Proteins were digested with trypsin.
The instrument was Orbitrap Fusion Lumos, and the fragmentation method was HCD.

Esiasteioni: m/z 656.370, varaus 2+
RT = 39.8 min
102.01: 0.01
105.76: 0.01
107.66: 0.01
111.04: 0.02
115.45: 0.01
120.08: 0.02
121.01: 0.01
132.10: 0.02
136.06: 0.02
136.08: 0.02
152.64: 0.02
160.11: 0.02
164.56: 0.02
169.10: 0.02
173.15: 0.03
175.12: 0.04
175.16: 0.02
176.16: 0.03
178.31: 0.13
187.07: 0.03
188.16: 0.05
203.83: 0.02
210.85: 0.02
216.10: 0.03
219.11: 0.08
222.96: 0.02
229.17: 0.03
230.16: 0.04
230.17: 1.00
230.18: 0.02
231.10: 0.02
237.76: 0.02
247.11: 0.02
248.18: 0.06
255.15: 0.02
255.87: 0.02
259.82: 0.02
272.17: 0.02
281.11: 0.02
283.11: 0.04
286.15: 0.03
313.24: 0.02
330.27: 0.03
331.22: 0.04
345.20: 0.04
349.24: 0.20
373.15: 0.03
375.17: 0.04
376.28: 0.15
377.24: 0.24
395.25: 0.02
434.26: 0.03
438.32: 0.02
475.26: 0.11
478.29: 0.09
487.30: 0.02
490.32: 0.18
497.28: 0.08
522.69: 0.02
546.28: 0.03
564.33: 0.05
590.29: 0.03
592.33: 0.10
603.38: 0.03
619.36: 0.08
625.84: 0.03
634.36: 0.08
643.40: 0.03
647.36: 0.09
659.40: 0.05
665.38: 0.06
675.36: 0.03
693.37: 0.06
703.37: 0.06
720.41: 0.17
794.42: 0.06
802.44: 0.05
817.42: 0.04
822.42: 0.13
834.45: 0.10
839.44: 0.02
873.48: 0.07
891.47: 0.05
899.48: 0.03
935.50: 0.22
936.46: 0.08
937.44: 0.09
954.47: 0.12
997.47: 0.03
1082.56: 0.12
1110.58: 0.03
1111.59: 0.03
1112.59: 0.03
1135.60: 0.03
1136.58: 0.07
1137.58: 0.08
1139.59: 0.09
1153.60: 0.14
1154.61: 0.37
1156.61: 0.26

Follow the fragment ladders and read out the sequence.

The precursor has m/z 656.370 and charge 2+, which gives a neutral mass of 1310.725 Da.

y ions read from the C-terminal end; the starting point is water plus a proton (19.018):
y1 376.28: +357.26 = K(+229.16)
y2 490.32: +114.04 = N
y3 619.36: +129.04 = E
y4 720.41: +101.05 = T
y5 834.45: +114.04 = N
y6 935.50: +101.05 = T
Spacing between the final y ion and MH+: 376.23 = F with the terminal +229.16

b ladder (N-terminus first), start = proton (1.007):
b1 377.24: +376.23 = F with the terminal +229.16
b2 478.29: +101.05 = T
b3 592.33: +114.04 = N
b4 693.37: +101.04 = T
b5 822.42: +129.05 = E
b6 936.46: +114.04 = N
Whole peptide (MH+, less water) minus the last b ion: 357.26 = K(+229.16)

Peptide match [TMT6plex]-FTNTENK[TMT6plex]; calc. mass 1310.724 Da.

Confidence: almost certain, 99%
Labelled peaks: {"cleaved tag": 230.17, "b1": 377.24, "y6": 935.50, "a1": 349.24, "y2": 490.32, "y4": 720.41, "y1": 376.28, "b5": 822.42, "y5": 834.45, "b3": 592.33, "b2": 478.29, "precursor-H2O++": 647.36, "b6": 936.46, "y3": 619.36, "a4": 665.38, "a5": 794.42, "b4": 693.37, "a3": 564.33, "y5-NH3": 817.42, "b4-H2O": 675.36, "imm. F": 120.08}